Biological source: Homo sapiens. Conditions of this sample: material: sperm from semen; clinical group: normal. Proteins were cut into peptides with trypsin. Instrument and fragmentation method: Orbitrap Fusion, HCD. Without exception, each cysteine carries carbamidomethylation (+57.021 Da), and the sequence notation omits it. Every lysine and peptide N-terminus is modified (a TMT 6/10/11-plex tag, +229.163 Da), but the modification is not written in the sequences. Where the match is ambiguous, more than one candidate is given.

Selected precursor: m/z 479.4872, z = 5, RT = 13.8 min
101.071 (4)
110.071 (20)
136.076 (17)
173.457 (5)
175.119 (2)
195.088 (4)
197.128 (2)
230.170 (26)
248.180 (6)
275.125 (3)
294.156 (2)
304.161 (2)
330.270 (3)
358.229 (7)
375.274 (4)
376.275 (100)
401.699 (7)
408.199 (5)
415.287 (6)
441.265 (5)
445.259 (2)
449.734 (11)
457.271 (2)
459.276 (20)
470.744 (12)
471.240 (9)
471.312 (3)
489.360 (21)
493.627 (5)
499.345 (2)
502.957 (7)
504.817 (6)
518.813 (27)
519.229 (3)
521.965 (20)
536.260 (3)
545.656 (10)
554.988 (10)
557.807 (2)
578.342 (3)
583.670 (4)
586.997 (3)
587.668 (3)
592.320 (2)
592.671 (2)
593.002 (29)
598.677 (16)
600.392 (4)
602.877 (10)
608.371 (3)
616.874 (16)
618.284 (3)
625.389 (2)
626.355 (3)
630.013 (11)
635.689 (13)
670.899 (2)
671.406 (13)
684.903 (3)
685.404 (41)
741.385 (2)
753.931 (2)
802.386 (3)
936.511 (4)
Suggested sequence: GATYGKPVHHGVNQLK
P(correct): 0.99
Modified residues: only the fixed ones
Elemental formula: C100[13C]12H180N27[15N]3O27
Cleavages seen: 11 of 15
Observed mass: 2392.400 Da
Fragment annotation: 101.071 (immonium Q) | 110.071 (immonium H) | 136.076 (immonium Y) | 195.088 (internal HG) | 197.128 (internal PV) | 230.170 (intact tag) | 275.125 (internal HH) | 294.156 (internal HGV) | 358.229 (b2) | 376.275 (y1) | 408.199 (internal HGVN) | 415.287 (internal GK) | 441.265 (b3-H2O) | 457.271 (b9^3+) | 459.276 (b3) | 489.360 (y2) | 502.957 (b10^3+) | 518.813 (b6^2+) | 521.965 (b11^3+) | 554.988 (b12^3+) | 593.002 (b13^3+) | 600.392 (y3-NH3) | 616.874 (b8^2+) | 635.689 (b14^3+) | 685.404 (b9^2+) | 753.931 (b10^2+)